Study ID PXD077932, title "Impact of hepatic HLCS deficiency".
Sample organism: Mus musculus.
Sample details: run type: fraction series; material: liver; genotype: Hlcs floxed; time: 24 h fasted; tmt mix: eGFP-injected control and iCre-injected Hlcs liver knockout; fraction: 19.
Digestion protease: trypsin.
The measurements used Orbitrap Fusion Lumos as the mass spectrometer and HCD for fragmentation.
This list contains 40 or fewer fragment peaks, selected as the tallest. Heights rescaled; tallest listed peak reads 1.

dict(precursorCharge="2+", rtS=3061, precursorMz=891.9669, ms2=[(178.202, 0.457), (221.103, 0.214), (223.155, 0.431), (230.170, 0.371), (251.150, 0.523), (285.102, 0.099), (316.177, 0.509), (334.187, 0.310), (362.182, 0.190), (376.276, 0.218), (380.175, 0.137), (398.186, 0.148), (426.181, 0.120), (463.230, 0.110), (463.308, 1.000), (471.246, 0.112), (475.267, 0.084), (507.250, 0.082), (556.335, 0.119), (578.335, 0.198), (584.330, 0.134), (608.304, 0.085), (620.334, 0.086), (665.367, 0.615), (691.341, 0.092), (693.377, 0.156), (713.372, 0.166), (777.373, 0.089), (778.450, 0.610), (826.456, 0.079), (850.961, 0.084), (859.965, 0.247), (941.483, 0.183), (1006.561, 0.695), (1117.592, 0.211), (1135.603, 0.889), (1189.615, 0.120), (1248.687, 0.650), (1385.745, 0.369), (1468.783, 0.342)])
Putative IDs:
  HLM[Oxidation]HLELDISDSK[TMT6plex], confident, 99%
PTMs: oxidation on M3 and a TMT 6/10/11-plex tag on K13
Elemental formula: C74[13C]4H128N19[15N]O25S
Mass error: +0.4 ppm
Matched intensity: 79%
From protein: NADPH--cytochrome P450 reductase (Por, P37040)
Position in protein: 299-311
Organism: Mus musculus
Residues the ladder does not order: H1-L2, L7-D8
Peak labels: 376.276 y1, 463.308 y2, 578.335 y3, 665.367 y4, 778.450 y5, 1006.561 y7, 1135.603 y8, 1248.687 y9, 1385.745 y10, 693.377 y10^2, 251.150 b2, 398.186 b3, 777.373 b6, 1117.592 y8-H2O, 1468.783 y11-CH4SO, 334.187 b3-CH4SO, 380.175 b3-H2O, 471.246 b4-CH4SO, 584.330 b5-CH4SO, 713.372 b6-CH4SO, 826.456 b7-CH4SO, 941.483 b8-CH4SO, 223.155 a2, 859.965 parent-CH4SO^2, 285.102 int M[Oxidation]H, 230.170 cleaved tag